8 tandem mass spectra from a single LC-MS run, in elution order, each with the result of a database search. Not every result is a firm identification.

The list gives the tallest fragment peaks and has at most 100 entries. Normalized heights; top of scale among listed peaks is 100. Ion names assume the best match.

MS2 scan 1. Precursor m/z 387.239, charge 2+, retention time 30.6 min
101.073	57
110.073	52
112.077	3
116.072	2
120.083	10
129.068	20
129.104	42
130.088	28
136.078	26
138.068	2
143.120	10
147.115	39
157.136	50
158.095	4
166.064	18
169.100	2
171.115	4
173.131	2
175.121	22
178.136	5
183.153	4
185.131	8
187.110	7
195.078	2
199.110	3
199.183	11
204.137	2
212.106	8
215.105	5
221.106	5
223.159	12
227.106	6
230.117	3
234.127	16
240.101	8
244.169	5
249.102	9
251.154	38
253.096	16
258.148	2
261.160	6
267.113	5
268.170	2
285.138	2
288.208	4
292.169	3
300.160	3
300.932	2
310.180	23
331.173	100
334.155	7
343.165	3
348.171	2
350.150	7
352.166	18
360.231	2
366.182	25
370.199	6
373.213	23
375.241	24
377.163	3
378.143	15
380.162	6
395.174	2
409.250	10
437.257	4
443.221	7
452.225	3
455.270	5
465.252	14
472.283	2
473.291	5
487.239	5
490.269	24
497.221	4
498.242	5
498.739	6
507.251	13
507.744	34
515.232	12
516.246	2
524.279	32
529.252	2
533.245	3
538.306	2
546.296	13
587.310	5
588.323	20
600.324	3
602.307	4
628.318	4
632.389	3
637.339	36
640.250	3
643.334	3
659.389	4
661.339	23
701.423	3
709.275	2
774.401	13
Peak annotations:
129.104  y1-18
147.115  y1
130.088  y1-17
546.296  y6
199.183  a2
187.110  y2-17
261.160  y3
659.389  y7
360.231  y4
204.137  y2
Top candidate: IIDAVGGK with an M+1 precursor - 80%

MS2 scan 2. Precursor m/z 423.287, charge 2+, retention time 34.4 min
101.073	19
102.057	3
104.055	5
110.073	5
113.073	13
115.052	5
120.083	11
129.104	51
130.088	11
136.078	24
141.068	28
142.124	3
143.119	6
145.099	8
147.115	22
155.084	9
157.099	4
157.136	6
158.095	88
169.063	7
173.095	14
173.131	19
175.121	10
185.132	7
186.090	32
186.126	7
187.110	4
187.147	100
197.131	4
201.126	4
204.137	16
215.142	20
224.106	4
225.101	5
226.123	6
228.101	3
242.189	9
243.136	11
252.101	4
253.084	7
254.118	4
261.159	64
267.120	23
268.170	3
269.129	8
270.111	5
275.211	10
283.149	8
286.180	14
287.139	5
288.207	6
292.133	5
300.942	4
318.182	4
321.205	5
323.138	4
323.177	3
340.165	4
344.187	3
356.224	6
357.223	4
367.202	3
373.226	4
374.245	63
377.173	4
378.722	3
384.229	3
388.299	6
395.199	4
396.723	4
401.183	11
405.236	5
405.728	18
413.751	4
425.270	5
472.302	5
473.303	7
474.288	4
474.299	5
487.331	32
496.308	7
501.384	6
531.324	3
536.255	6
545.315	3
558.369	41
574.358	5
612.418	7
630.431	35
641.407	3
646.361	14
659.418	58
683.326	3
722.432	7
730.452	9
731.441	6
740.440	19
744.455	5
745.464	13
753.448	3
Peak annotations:
187.147  a2
129.104  y1-18
630.431  y5
147.115  y1
215.142  b2
130.088  y1-17
275.211  y2
612.418  y5-18
501.384  y4
388.299  y3
197.131  b2-18
102.057  immonium E
344.187  b3
Top candidate: TIELLKK with an M+1 precursor - 70%

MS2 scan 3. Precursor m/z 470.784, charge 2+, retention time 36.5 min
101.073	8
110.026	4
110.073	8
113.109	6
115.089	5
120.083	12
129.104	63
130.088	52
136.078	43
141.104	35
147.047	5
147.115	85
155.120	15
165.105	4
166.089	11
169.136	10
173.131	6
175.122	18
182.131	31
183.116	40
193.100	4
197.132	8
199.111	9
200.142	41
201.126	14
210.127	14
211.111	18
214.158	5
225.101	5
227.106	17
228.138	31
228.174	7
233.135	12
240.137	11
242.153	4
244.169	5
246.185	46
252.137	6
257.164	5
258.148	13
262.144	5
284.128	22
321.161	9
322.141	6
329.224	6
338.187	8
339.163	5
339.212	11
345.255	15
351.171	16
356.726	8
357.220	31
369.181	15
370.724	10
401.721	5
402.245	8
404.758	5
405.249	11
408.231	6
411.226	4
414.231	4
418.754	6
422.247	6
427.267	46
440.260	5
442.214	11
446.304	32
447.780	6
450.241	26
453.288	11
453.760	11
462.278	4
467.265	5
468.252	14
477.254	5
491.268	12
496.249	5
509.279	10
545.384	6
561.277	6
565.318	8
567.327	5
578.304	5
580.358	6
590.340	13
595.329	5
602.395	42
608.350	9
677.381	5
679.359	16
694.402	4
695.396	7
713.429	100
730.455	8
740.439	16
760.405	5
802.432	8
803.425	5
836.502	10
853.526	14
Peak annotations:
713.429  y7-17
147.115  y1
129.104  y1-18
130.088  y1-17
246.185  y2
602.395  y6
183.116  a2
446.304  y4
357.220  y7-17(2+)
211.111  b2
345.255  y3
258.148  int(GVT)
240.137  int(GVT-18)
321.161  b3-18
356.726  y7-18(2+)
101.073  immonium Q
730.455  y7
228.174  y2-18
322.141  b3-17
477.254  b5-18
578.304  b6-18
193.100  b2-18
Top candidate: N(-17.03)LQGVTVVK - 35%; else NLQ(-17.03)GVTVVK - 35%
The peaks do not settle the modification site.

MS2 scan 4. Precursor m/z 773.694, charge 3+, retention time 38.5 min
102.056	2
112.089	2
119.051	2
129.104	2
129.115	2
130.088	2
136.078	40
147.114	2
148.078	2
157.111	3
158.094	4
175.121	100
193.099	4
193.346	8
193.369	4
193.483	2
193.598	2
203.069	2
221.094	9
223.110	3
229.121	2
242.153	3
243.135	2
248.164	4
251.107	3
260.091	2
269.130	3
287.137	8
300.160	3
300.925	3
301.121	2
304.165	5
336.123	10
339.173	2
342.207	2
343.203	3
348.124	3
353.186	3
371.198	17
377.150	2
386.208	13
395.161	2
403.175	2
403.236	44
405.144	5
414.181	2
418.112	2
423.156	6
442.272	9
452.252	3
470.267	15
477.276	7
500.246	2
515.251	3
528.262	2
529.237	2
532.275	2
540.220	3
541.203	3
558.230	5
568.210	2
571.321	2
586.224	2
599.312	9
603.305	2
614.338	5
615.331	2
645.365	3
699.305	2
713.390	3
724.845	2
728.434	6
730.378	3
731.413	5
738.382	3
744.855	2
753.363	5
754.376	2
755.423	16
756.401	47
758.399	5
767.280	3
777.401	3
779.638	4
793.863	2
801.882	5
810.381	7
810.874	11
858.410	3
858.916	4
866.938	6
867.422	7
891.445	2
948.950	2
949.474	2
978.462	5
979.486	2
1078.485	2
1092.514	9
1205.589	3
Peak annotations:
136.078  immonium Y
810.874  y14(2+)
336.123  b3
1092.514  y9
221.094  b2
867.422  y15(2+)
477.276  y4
423.156  b4
614.338  y5
405.144  b4-18
801.882  y14-18(2+)
978.462  y8
753.363  y13(2+)
248.164  y2
858.916  y15-17(2+)
193.099  a2
1205.589  y10
858.410  y15-18(2+)
777.401  y6
395.161  a4
147.114  y1
586.224  b5
948.950  y16(2+)
603.305  y10(2+)
891.445  y7
260.091  int(GDS)
568.210  b5-18
129.104  y1-18
699.305  b6
130.088  y1-17
744.855  y13-17(2+)
1078.485  y19(2+)
102.056  immonium E
724.845  y12(2+)
Top candidate: YGDSYLN(+0.98)GNEINSNYHTQTK - 80%; else YGDSYLNGNEINSNYHTQTK with an M+1 precursor - 10%
The 1 Da shift has two readings: isotope or deamidation.

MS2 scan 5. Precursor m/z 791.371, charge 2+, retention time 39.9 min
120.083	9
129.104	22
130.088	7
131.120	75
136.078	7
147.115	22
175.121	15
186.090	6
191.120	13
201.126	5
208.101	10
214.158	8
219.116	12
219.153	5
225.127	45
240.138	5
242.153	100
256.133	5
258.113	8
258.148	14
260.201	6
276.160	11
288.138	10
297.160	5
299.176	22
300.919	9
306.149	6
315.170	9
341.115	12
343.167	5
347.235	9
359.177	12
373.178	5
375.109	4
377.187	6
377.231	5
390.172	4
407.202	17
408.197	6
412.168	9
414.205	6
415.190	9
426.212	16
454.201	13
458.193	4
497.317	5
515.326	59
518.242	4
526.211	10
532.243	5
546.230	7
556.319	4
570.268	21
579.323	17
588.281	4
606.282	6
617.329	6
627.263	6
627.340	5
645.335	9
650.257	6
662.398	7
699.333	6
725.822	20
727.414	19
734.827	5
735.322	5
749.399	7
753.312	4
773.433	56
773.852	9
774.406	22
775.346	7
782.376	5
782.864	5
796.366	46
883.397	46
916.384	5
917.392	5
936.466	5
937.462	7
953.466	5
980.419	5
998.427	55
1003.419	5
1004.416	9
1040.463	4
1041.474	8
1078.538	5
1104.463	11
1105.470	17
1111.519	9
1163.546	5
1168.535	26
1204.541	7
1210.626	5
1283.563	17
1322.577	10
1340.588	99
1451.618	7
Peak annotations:
242.153  b2
1340.588  y12
998.427  y8
883.397  y7
796.366  y6
225.127  b2-17
1168.535  y10
129.104  y1-18
147.115  y1
299.176  b3
570.268  y4
725.822  y13-18(2+)
407.202  y3
1283.563  y11
258.148  y2-18
454.201  b5-17
276.160  y2
1322.577  y12-18
1111.519  y9
214.158  a2
1451.618  y13-17
130.088  y1-17
136.078  immonium Y
414.205  b4
650.257  int(PEYME)
186.090  int(QG)
735.322  y13(2+)+i
980.419  y8-18
373.178  int(GIDS)
734.827  y13(2+)
782.864  parent-17(2+)
343.167  int(GN(+0.98)GI)
390.172  y3-17
Top candidate: LQGN(+0.98)GIDSPEYMEK - 99%
Modified residues: deamidation on N4

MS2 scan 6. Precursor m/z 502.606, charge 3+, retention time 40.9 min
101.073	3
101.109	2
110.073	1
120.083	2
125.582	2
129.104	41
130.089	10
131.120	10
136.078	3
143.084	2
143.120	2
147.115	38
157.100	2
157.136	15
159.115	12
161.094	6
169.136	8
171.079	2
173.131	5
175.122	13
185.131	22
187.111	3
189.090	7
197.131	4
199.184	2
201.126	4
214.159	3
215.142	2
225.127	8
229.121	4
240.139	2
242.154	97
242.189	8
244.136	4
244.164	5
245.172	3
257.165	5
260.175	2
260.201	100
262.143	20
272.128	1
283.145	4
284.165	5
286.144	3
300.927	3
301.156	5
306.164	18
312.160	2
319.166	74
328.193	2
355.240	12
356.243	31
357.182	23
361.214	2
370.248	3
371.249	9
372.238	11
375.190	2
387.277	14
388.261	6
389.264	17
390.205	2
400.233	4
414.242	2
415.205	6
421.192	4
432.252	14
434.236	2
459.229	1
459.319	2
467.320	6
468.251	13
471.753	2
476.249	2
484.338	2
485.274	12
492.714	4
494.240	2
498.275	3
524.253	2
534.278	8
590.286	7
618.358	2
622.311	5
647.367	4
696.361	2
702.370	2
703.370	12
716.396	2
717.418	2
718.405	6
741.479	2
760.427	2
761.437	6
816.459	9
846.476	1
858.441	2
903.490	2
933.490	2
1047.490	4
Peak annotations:
306.164  y2
175.122  y1
534.278  y4
718.405  y6
173.131  a2
201.126  b2
647.367  y5
421.192  y3
101.073  immonium Q
933.490  y8
858.441  b8
696.361  y12(2+)
101.109  immonium K
Top candidate: LSDKQSQAILDMR with an M+1 precursor - 90%
Modified residues: none
Taxon: Brochothrix thermosphacta

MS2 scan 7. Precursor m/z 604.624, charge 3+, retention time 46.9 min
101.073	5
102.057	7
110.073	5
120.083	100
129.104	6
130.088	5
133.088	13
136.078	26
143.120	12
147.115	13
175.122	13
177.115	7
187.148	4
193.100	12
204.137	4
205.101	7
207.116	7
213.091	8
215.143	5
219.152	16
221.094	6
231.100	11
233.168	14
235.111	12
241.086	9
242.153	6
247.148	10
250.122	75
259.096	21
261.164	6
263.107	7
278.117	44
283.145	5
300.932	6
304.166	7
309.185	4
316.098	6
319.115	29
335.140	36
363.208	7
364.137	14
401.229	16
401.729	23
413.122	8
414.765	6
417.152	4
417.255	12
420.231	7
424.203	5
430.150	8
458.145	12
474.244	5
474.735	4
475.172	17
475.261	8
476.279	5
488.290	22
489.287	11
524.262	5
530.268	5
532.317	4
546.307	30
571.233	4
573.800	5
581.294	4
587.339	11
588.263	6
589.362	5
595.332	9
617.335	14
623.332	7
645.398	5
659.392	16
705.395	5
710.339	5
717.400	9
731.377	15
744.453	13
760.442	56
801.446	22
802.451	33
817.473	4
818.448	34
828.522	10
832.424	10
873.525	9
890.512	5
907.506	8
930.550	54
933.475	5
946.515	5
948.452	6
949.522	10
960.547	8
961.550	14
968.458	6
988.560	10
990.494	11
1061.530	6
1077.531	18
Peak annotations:
120.083  immonium F
175.122  y1
623.332  y11(2+)
102.057  a1
948.452  y8
316.098  b3-18
424.203  y7(2+)
573.800  y10(2+)
110.073  immonium H
524.262  y9(2+)
710.339  y6
417.152  b4-18
581.294  y5
Top candidate: EGM(+15.99)TMVVVTHEMGFAR with an M+1 precursor - 85%
Modified residues: oxidation on M3

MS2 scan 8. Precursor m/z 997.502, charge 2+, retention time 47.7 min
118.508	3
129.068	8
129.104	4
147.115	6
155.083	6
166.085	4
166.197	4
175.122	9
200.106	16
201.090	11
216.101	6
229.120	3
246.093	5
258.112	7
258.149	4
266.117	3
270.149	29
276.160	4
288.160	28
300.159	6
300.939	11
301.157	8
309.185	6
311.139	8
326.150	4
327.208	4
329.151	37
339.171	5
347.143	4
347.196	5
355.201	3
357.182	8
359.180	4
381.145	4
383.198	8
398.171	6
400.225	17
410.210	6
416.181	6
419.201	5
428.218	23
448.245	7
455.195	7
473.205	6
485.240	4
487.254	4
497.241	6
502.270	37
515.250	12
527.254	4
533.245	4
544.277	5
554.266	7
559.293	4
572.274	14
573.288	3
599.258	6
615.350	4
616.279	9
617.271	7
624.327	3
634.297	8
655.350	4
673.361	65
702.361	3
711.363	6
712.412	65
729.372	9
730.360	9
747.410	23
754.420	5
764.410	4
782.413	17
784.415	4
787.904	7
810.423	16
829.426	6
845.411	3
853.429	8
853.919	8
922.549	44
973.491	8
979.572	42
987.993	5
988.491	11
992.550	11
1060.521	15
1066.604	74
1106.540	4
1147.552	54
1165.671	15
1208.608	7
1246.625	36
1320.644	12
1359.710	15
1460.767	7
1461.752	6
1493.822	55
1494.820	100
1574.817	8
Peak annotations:
673.361  y6
1147.552  y10
1246.625  y11
270.149  b3-18
288.160  b3
810.423  y7
1359.710  y12
1060.521  y9
1320.644  b12
988.491  parent-17(2+)
729.372  b7-18
730.360  b7-17
616.279  b6-18
853.429  y15(2+)
634.297  b6
973.491  y8
301.157  int(QTA)
1574.817  y14
1460.767  y13
448.245  y4
617.271  b6-17
787.904  y14(2+)
147.115  y1
829.426  b8-17
347.196  y3
419.201  b4
987.993  parent-18(2+)
347.143  int(MNT)
527.254  int(PQTAE)
258.149  y2-18
533.245  b5
129.104  y1-18
276.160  y2
655.350  y6-18
359.180  int(IMN)
Top candidate: SSIMNTLVSSYHPQTAEK with an M+1 precursor - 99%
Modified residues: none
Taxon: Brochothrix thermosphacta

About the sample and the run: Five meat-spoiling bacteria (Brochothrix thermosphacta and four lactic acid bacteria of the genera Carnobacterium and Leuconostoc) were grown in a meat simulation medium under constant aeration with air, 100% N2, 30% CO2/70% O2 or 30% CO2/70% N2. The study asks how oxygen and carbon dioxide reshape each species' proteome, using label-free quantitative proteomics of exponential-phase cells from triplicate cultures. Sample details: material: bacterial cells; medium: meat simulation medium; time: exponential growth phase. Digestion of the proteins employed trypsin. Mass spectrometer Q Exactive HF-X, fragmentation HCD.